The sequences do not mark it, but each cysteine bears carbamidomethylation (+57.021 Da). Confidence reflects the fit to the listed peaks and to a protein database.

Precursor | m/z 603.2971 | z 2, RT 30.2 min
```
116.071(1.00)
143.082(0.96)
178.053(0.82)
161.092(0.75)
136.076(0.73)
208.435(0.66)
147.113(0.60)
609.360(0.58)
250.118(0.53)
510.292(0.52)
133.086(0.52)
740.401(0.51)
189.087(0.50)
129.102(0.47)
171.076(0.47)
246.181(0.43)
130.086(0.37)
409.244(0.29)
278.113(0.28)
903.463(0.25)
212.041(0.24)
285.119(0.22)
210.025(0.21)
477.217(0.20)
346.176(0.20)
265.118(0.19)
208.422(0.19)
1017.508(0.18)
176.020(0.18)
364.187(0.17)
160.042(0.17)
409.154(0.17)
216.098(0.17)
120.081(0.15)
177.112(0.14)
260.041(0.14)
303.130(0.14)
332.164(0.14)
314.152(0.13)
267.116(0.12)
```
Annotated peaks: 147.113: y1; 246.181: y2; 409.244: y3; 510.292: y4; 609.360: y5; 740.401: y6; 903.463: y7; 1017.508: y8; 189.087: b2; 303.130: b3; 129.102: y1-18; 130.086: y1-17; 171.076: b2-18; 285.119: b3-18; 161.092: a2; 216.098: int TN; 250.118: int NY-28; 265.118: int TY; 278.113: int NY; 314.152: int MVT-18; 332.164: int MVT; 346.176: int VTY-18; 364.187: int VTY; 409.154: int NYM; 136.076: imm(Y)
Possible sequences:
1. STNYMVTYVK | 99%
Mods: none
Molecular formula: C54H84N12O17S
Error: -0.1 ppm
Matched intensity: 61%
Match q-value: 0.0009
Observed mass: 1204.580 Da

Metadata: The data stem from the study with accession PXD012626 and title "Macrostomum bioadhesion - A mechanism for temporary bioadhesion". In terms of species, the sample is from Macrostomum lignano. The proteins were cleaved with trypsin. These are HCD spectra acquired on Q Exactive.